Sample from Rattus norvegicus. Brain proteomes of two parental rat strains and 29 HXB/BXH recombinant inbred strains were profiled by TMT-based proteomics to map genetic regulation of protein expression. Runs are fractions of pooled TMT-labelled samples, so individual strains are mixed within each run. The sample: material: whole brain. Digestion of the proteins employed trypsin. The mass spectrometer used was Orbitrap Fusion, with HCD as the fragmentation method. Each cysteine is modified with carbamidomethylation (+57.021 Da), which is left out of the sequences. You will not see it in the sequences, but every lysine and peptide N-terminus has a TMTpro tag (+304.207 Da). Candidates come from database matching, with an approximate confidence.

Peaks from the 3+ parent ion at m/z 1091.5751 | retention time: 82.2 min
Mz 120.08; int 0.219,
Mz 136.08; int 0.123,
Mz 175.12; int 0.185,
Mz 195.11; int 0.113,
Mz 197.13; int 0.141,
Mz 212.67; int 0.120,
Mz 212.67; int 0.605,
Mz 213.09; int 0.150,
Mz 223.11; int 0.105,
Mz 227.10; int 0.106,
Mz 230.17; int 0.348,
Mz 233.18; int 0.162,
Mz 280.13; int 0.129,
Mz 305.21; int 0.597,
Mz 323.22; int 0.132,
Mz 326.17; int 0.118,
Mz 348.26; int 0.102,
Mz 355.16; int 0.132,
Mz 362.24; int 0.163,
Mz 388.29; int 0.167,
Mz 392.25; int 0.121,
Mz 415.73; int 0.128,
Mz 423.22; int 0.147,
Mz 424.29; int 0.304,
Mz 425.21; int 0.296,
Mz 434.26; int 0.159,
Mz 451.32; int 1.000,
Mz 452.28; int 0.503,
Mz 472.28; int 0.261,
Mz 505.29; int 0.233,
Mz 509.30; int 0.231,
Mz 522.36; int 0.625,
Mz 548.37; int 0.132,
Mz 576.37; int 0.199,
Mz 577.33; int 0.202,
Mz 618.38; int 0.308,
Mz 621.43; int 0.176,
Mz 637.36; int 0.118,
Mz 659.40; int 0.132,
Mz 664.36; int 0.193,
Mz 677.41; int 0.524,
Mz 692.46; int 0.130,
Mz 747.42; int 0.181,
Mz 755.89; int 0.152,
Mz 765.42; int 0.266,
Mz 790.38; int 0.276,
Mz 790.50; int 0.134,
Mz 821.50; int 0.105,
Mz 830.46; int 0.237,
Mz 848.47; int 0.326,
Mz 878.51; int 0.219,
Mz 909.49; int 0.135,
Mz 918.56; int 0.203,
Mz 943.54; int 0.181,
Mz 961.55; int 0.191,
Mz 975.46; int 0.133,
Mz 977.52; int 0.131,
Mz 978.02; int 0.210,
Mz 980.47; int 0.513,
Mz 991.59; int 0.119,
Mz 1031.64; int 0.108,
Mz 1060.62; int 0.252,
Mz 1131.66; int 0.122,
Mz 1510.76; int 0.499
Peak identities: 175.12 = y1, 790.38 = y6, 975.46 = y8, 1510.76 = y13, 755.89 = y13^2+, 434.26 = b1, 505.29 = b2, 618.38 = b3, 747.42 = b4, 848.47 = b5, 961.55 = b6, 1060.62 = b7, 1131.66 = b8, 830.46 = b5-18, 943.54 = b6-18, 326.17 = int PVE, 423.22 = int PPVE, 120.08 = imm. F, 305.21 = cleaved tag
Candidate: EAIETIVAAM[Oxidation]SNLVPPVELANPENQFR
Reliability: very likely
Modified residues: oxidation on M10 | Elemental formula: C138[13C]7H235N35[15N]2O46S | Monoisotopic mass: 3271.7083 Da | Error: -1.5 ppm | Backbone bonds with an ion: 12 of 26 | Observed mass: 3271.703 Da | Order not shown by the fragments: A9-V14, P15-L19, A20-N21, P22-F26